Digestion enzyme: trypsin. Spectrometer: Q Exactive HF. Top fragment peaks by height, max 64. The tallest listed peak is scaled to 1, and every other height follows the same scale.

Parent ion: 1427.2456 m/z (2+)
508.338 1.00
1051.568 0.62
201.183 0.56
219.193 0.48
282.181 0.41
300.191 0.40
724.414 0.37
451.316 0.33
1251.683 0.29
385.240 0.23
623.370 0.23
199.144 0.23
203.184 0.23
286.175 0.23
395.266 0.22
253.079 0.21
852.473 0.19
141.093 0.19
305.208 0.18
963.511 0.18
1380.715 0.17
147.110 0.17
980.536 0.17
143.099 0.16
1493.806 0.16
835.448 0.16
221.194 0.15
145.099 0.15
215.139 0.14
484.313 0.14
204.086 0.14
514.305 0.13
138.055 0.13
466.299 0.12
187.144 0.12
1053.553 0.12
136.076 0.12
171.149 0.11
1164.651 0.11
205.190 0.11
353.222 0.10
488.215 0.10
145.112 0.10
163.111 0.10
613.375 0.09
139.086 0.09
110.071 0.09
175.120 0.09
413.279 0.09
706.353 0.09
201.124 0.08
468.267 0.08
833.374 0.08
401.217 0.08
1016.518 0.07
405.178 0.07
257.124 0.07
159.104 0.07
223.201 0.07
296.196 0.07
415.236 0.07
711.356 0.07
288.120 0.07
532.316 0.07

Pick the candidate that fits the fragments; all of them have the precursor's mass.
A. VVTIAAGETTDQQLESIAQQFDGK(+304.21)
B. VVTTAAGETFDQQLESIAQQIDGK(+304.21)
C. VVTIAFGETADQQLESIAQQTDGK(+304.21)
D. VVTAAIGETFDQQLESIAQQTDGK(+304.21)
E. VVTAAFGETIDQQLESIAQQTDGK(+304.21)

Option C: VVTIAFGETADQQLESIAQQTDGK(+304.21). Totals of matched b and y ions: 7 for A, 5 for B, 15 for C, 13 for D and 13 for E.

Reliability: very strong, 99%
Assignments:
| m/z | ion |
|---|---|
| 451.316 | y1 |
| 508.338 | y2 |
| 623.370 | y3 |
| 724.414 | y4 |
| 852.473 | y5 |
| 980.536 | y6 |
| 1051.568 | y7 |
| 1164.651 | y8 |
| 1251.683 | y9 |
| 1380.715 | y10 |
| 1493.806 | y11 |
| 199.144 | b2 |
| 300.191 | b3 |
| 413.279 | b4 |
| 484.313 | b5 |
| 835.448 | y5-NH3 |
| 963.511 | y6-NH3 |
| 282.181 | b3-H2O |
| 395.266 | b4-H2O |
| 466.299 | b5-H2O |
| 613.375 | b6-H2O |
| 171.149 | a2 |
| 187.144 | int TI-CO |
| 201.124 | int VT |
| 215.139 | int TI |
| 257.124 | int QQ |
| 286.175 | int TIA |
| 288.120 | int GET |
| 405.178 | int AFGE |